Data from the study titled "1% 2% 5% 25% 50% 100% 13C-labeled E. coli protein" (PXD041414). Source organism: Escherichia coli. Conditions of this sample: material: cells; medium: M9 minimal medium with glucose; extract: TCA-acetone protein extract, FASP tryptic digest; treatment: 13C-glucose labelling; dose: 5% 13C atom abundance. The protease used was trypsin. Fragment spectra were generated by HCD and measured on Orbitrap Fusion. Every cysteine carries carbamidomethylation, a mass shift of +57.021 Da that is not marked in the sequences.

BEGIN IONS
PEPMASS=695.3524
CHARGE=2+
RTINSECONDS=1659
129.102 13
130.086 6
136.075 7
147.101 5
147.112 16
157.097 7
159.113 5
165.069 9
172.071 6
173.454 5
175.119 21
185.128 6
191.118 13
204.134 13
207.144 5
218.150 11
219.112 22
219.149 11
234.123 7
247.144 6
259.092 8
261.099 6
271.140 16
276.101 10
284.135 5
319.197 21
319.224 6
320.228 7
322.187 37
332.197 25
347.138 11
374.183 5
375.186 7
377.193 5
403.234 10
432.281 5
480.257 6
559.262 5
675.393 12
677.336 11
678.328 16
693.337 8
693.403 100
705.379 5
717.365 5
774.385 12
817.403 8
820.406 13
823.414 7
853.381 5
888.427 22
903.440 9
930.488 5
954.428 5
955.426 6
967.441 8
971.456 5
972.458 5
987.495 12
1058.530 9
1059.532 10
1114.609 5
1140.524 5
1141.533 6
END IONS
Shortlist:
  M[Oxidation]QALLLEQQDGK	90%
Theoretical neutral mass: 1388.6970 Da | Order taken from the database: M1-Q2, L6-D10
Fragment ions:
y(1)	147.112
y(2)	204.134
y(1)-H2O	129.102
b(3)	347.138
b(2)	276.101
y(7)	817.403
y(1)-NH3	130.086
y(8)	930.488
y(10)	1114.609